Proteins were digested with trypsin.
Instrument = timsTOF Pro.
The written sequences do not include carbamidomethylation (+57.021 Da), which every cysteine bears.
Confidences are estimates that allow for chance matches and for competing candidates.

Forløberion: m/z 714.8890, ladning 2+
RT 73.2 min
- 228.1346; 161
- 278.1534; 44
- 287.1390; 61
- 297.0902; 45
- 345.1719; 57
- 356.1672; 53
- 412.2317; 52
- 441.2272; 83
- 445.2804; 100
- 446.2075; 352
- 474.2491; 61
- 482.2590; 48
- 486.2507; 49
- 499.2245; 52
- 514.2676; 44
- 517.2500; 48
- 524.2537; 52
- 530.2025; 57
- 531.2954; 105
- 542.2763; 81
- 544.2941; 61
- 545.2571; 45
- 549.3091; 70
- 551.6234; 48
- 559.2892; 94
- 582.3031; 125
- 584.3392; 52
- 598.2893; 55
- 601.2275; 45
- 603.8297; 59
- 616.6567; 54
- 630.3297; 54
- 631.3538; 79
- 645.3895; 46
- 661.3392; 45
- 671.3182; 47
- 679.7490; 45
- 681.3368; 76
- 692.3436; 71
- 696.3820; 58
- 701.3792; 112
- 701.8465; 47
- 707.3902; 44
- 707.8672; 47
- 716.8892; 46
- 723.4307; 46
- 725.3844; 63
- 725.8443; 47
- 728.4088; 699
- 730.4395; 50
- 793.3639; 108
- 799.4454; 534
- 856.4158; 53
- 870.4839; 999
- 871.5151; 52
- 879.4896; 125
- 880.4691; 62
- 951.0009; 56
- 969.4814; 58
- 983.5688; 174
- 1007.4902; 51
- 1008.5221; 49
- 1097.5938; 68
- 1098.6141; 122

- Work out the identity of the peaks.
  int. IN (228.13), y5 (445.28), b4 (446.21), a5 (531.30), y11²⁺ (549.31), b5 (559.29), int. PWGGAI (582.30), b6 (630.33), y6 (631.35), y7 (728.41), y8 (799.45), y9 (870.48), y10 (983.57)

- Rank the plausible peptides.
  SMINIAAPWGGAIK, near certain, 99%

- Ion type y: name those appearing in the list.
  y5, y6, y7, y8, y9, y10 and y11.

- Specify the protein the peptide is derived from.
  Uncharacterized protein (EDS130_LOCUS14000, A0A814KG19, Adineta ricciae), residues 209 to 222 (not unique: other genes encoding it, 1).